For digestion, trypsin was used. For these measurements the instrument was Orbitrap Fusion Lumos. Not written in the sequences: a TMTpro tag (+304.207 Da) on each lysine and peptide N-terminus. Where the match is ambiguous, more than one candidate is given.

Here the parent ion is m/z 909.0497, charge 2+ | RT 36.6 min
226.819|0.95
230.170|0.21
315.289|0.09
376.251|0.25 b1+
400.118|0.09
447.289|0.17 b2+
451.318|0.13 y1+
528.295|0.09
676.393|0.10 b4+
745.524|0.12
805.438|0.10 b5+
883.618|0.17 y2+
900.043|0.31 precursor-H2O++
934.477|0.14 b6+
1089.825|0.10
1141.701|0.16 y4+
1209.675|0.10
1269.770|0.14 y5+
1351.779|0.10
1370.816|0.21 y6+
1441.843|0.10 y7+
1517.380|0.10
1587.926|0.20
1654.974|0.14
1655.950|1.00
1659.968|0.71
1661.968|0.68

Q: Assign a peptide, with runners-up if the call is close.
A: AATQEEKK
Estimated probability: 99%

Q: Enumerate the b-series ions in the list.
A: b1, b2, b4, b5 and b6.

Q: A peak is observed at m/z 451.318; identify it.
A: You are looking at y1+ at m/z 451.318, which corresponds to the last residue (K), charge 1+.

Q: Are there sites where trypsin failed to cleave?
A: Missed cleavage count: 1; located after K7.

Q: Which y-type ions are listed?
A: y1, y2, y4, y5, y6 and y7.